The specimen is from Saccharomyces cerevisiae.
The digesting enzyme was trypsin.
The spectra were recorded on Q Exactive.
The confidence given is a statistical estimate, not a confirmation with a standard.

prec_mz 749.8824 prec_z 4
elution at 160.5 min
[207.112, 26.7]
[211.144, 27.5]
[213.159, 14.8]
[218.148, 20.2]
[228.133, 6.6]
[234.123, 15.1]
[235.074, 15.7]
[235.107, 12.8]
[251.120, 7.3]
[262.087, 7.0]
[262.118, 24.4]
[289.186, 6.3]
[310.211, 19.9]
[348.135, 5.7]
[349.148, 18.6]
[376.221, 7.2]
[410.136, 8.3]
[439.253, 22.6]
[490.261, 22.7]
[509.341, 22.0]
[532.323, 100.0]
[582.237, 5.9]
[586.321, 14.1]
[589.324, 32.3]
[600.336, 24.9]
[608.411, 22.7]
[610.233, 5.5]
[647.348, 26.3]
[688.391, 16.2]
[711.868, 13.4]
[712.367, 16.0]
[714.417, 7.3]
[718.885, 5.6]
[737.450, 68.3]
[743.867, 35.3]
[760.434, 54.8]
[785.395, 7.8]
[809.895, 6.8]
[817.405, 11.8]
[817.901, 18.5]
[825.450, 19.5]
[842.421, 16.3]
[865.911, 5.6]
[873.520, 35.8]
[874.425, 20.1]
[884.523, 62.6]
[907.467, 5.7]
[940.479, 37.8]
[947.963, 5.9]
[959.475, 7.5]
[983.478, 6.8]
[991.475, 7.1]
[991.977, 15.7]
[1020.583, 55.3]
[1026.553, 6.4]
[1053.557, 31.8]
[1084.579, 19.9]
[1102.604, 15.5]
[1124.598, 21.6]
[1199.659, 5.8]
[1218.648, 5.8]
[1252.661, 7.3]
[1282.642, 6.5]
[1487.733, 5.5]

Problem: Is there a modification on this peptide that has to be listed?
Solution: Yes, the peptide is modified: oxidation on M15.

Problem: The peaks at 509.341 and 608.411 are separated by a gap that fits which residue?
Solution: Taking the difference yields 99.070, in agreement with valine (V), residue mass 99.068.

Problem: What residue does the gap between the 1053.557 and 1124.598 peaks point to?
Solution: They sit 71.041 apart, and that matches alanine (A) (residue mass 71.037).

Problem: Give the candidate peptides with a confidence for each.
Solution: GLKPIVEFMSFNFSM(ox)QAIDHVVNSAAK (firm)

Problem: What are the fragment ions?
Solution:
  218.148 y2
  289.186 y3
  376.221 y4
  490.261 y5
  589.324 y6
  688.391 y7
  825.450 y8
  940.479 y9
  1053.557 y10
  1124.598 y11
  1252.661 y12
  743.867 y14(2+)
  817.405 y15(2+)
  874.425 y16(2+)
  947.963 y17(2+)
  991.475 y18(2+)
  509.341 b5
  608.411 b6
  737.450 b7
  884.523 b8
  1102.604 b10
  711.868 y14-64(2+)
  842.421 y16-64(2+)
  865.911 y16-17(2+)
  959.475 y18-64(2+)
  1084.579 b10-18
  207.112 int. SF-28
  211.144 int. PI
  213.159 int. IV
  234.123 int. FN-28
  235.074 int. SM(ox)
  235.107 int. SF
  262.118 int. FN
  310.211 int. PIV
  349.148 int. SFN
  439.253 int. PIVE
  586.321 int. PIVEF
  712.367 y14-64(2+) 13C
  817.901 y15(2+) 13C
  991.977 y18(2+) 13C
Probable second peptide in the scan: AFNM(ox)FILDPIFR (2+), giving y4 532.323, y5 647.348, y6 760.434, y7 873.520, y8 1020.583